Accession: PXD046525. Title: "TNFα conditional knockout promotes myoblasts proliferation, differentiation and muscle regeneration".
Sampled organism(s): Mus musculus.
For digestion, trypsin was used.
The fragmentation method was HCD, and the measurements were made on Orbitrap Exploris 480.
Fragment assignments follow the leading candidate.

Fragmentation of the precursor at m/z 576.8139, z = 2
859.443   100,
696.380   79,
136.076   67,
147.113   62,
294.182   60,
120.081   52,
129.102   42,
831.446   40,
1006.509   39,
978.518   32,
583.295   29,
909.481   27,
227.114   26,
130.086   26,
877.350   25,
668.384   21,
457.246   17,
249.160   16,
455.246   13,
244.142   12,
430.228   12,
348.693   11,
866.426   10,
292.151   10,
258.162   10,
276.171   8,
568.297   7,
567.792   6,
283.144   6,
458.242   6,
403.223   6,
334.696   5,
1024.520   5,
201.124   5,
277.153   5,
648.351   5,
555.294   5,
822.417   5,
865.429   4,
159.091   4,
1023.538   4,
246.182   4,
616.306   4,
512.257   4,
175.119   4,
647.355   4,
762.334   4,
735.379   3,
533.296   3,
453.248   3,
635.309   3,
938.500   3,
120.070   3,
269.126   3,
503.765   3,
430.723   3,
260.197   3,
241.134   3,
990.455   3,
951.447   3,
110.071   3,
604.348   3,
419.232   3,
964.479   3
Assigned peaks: [(859.443, "b8"), (696.380, "b7"), (136.076, "Y immonium"), (147.113, "y1"), (294.182, "y2"), (120.081, "F immonium"), (129.102, "y1-H2O"), (831.446, "a8"), (1006.509, "b9"), (978.518, "a9"), (583.295, "b6"), (909.481, "y8"), (227.114, "b2-NH3"), (130.086, "y1-NH3"), (668.384, "a7"), (457.246, "y3"), (455.246, "y8++"), (244.142, "b2"), (430.228, "b8++"), (348.693, "b7++"), (292.151, "b6++"), (276.171, "y2-H2O"), (568.297, "precursor-NH3++"), (283.144, "b6-H2O++"), (277.153, "y2-NH3"), (616.306, "int PGNALY"), (512.257, "b5"), (533.296, "y9++"), (453.248, "int PGNAL"), (269.126, "int PGN")]
Proposed sequence: SRPGNALYFK 0.99
Modifications: none
Elemental formula: C53H81N15O14
Monoisotopic mass: 1151.6087 Da
Precursor mass error: +3.9 ppm
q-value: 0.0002
Residues the ladder does not order: P3-N5